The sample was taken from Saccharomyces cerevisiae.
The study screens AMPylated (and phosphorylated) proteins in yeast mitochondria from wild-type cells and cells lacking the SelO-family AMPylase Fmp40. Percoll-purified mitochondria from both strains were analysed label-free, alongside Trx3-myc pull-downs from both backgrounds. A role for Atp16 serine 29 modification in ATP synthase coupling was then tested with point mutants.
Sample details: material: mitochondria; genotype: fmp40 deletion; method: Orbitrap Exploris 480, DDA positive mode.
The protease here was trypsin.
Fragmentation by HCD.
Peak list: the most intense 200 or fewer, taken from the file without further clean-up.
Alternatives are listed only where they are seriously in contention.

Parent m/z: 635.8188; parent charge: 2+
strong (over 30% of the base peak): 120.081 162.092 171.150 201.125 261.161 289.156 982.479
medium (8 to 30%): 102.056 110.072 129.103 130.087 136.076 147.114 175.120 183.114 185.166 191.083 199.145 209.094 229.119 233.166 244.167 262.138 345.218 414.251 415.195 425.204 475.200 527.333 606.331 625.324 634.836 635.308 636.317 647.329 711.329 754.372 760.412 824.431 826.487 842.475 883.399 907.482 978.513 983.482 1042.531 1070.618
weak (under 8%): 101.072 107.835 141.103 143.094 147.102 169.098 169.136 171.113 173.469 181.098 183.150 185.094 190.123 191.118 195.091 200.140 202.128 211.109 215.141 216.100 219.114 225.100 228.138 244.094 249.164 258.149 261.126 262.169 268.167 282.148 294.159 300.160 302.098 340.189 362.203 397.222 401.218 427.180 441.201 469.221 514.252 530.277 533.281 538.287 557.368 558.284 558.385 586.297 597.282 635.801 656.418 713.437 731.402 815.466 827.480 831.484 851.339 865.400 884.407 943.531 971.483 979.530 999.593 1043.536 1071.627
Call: EVAFINQFM(ox)R
Confidence: 0.99
Lower-ranked matches: none close
Precursor error: +4.3 ppm
Matched intensity: 23%
Backbone bonds with an ion: 6 of 9
Neutral mass: 1269.623 Da
Order not fixed by the main ion series: E1-V2, F4-I5, F8-M9
Assignments:
- y1, 175.120
- y3, 469.221
- y4, 597.282
- y5, 711.329
- y7, 971.483
- y8, 1042.531
- b2, 229.119
- b3, 300.160
- y5-CH4SO, 647.329
- y6-CH4SO, 760.412
- y7-CH4SO, 907.482
- b2-H2O, 211.109
- b3-H2O, 282.148
- a1, 102.056
- a2, 201.125
- immonium Q, 101.072
- immonium F, 120.081
- a2 iso1, 202.128
- y8 iso1, 1043.536